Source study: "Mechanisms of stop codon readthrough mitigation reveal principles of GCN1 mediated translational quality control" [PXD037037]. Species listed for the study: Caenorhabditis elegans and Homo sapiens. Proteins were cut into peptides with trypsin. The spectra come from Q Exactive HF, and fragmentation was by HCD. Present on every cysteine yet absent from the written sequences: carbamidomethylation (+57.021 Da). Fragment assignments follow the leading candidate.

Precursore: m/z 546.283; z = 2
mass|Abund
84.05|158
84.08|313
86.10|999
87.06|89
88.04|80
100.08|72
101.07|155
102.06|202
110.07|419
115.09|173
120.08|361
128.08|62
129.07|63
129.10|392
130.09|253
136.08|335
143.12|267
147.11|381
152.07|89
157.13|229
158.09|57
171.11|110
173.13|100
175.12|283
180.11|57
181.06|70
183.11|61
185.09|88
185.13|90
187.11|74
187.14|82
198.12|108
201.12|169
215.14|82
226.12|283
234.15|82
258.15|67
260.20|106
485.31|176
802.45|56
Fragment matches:
mz,ion
147.11,y1 +K
260.20,y2 +L
485.31,y4 +PQ
226.12,b2 +PQ
129.10,y1-18
130.09,y1-17
802.45,y7-64
198.12,a2
84.05,immonium Q-17
84.08,immonium K-17
86.10,immonium L/I
101.07,immonium Q
120.08,immonium F
Suggested sequence: PQM[+15.9949]SFPQLK
Estimated confidence: 99%
Modifications: oxidation on M3; Theoretical neutral mass: 1090.5481 Da; Bonds covered: 4 of 8; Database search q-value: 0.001; Precursor neutral mass: 1090.551 Da